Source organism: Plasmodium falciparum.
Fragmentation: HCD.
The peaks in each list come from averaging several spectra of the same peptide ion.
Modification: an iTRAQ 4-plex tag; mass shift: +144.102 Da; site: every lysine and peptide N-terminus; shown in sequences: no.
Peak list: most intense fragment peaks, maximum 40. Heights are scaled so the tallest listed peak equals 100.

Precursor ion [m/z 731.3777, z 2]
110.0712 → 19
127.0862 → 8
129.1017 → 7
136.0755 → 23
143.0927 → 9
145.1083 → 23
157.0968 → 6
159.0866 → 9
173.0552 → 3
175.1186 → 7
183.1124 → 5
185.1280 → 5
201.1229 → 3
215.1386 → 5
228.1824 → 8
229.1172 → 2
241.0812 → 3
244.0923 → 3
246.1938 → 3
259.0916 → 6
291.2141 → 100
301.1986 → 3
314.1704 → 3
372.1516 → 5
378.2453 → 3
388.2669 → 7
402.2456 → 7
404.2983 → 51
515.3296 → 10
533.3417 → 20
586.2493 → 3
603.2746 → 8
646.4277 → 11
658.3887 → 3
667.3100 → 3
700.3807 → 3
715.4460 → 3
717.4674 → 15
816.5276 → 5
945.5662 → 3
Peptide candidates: {"Y(+79.97)EEVALEIK": "98%"}
Modified residues: phosphorylation on Y1
Intensity explained: 67%
Order not shown by the fragments: Y1-E2
What each peak is:
immonium Y: 136.0755
whole tag: 145.1083
internal AL: 185.1280
internal EV-CO: 201.1229
internal EV: 229.1172
internal EE-H2O: 241.0812
internal EE: 259.0916
y(1): 291.2141
internal ALE: 314.1704
y(2): 404.2983
y(3)-H2O: 515.3296
y(3): 533.3417
y(4): 646.4277
y(5): 717.4674
y(6): 816.5276
y(7): 945.5662